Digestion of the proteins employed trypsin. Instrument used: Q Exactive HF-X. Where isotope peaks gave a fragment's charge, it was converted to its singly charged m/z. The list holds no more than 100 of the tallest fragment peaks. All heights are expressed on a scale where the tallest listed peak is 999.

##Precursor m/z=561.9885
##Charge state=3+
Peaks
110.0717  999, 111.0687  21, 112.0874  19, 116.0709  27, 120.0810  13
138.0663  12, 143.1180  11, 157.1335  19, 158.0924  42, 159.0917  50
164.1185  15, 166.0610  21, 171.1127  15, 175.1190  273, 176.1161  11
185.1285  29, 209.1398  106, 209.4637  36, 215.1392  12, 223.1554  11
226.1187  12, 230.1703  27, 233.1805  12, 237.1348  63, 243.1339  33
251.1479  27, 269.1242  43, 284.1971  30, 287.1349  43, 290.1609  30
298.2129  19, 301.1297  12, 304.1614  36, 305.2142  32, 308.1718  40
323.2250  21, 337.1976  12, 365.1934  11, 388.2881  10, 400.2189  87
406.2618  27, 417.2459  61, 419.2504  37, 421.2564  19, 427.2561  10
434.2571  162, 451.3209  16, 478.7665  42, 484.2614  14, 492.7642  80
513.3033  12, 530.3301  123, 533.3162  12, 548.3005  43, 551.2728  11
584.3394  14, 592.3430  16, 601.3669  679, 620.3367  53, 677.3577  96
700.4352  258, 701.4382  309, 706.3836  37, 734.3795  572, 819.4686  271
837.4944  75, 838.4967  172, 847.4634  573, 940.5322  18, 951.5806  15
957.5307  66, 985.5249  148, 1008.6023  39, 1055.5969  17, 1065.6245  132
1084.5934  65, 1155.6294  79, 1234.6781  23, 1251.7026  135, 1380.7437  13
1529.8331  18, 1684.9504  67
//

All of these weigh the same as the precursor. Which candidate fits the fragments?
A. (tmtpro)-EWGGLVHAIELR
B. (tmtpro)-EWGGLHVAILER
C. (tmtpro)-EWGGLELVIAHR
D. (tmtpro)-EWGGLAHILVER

B, (tmtpro)-EWGGLHVAILER.

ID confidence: 0.99
Marked peaks: 175.12 -> y1, 304.16 -> y2, 417.25 -> y3, 530.33 -> y4, 601.37 -> y5, 700.44 -> y6, 837.49 -> y7, 419.25 -> y7 2+, 434.26 -> b1, 620.34 -> b2, 677.36 -> b3, 734.38 -> b4, 847.46 -> b5, 492.76 -> b6 2+, 158.09 -> y1-NH3, 287.13 -> y2-NH3, 400.22 -> y3-NH3, 513.30 -> y4-NH3, 584.34 -> y5-NH3, 406.26 -> a1, 592.34 -> a2, 706.38 -> a4, 819.47 -> a5, 143.12 -> GL-CO internal, 157.13 -> AI-CO internal, 171.11 -> GL internal, 185.13 -> AI internal, 209.14 -> HV-CO internal, 215.14 -> LE-CO internal, 223.16 -> LH-CO internal, 237.13 -> HV internal, 243.13 -> LE internal, 251.15 -> LH internal, 284.20 -> VAI internal, 298.21 -> AIL internal, 301.13 -> WGG internal, 308.17 -> GLH internal, 365.19 -> GGLH internal, 421.26 -> LHVA internal, 427.26 -> AILE internal, 110.07 -> H immonium, 112.09 -> R-NH3 immonium, 159.09 -> W immonium, 305.21 -> whole tag